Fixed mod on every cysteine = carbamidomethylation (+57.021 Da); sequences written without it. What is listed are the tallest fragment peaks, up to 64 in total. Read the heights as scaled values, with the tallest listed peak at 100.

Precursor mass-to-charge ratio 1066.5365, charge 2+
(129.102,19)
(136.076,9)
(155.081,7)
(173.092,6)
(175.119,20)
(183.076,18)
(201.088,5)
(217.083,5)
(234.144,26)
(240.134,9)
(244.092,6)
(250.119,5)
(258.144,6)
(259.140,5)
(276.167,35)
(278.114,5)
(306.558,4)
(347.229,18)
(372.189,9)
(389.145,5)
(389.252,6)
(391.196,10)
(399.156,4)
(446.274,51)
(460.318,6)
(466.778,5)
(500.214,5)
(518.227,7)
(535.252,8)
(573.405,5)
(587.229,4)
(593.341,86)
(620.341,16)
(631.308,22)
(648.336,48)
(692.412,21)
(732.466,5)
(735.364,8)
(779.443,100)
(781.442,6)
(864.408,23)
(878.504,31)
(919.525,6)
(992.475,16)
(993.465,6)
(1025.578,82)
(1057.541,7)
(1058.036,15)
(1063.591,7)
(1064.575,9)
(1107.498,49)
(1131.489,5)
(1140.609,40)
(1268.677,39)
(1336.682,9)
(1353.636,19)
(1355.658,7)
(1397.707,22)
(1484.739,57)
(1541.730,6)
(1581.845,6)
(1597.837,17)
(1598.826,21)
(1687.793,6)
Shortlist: {"KENYLSEQDFVSVFGITR": 0.99}
Mods: none
Formula: C96H146N24O31
Calculated mass: 2131.0586 Da
Mass error: -0.1 ppm
Intensity explained: 79%
Source protein: Advillin (AVIL, O75366)
Position in protein: 781-798
Species: Homo sapiens
Residues the ladder does not order: K1-E2
Ion assignments:
(129.102,19) [unassigned]
(136.076,9) [imm Y]
(155.081,7) [unassigned]
(173.092,6) [unassigned]
(175.119,20) [y(1)]
(183.076,18) [unassigned]
(201.088,5) [unassigned]
(217.083,5) [int(SE)]
(234.144,26) [unassigned]
(240.134,9) [b(2)-H2O]
(244.092,6) [int(EN)]
(250.119,5) [int(NY-CO)]
(258.144,6) [b(2)]
(259.140,5) [y(2)-NH3]
(276.167,35) [y(2)]
(278.114,5) [int(NY)]
(306.558,4) [unassigned]
(347.229,18) [unassigned]
(372.189,9) [b(3)]
(389.145,5) [unassigned]
(389.252,6) [y(3)]
(391.196,10) [int(NYL)]
(399.156,4) [unassigned]
(446.274,51) [y(4)]
(460.318,6) [unassigned]
(466.778,5) [unassigned]
(500.214,5) [unassigned]
(518.227,7) [b(4)-NH3]
(535.252,8) [b(4)]
(573.405,5) [unassigned]
(587.229,4) [unassigned]
(593.341,86) [y(5)]
(620.341,16) [a(5)]
(631.308,22) [b(5)-NH3]
(648.336,48) [b(5)]
(692.412,21) [y(6)]
(732.466,5) [unassigned]
(735.364,8) [b(6)]
(779.443,100) [y(7)]
(781.442,6) [unassigned]
(864.408,23) [b(7)]
(878.504,31) [y(8)]
(919.525,6) [unassigned]
(992.475,16) [b(8)]
(993.465,6) [unassigned]
(1025.578,82) [y(9)]
(1057.541,7) [precursor-H2O++]
(1058.036,15) [precursor-NH3++]
(1063.591,7) [unassigned]
(1064.575,9) [unassigned]
(1107.498,49) [b(9)]
(1131.489,5) [unassigned]
(1140.609,40) [y(10)]
(1268.677,39) [y(11)]
(1336.682,9) [unassigned]
(1353.636,19) [b(11)]
(1355.658,7) [unassigned]
(1397.707,22) [y(12)]
(1484.739,57) [y(13)]
(1541.730,6) [unassigned]
(1581.845,6) [unassigned]
(1597.837,17) [y(14)]
(1598.826,21) [unassigned]
(1687.793,6) [unassigned]

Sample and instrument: Sample species: Homo sapiens. Proteolytic enzyme: trypsin. Fragmentation type: HCD.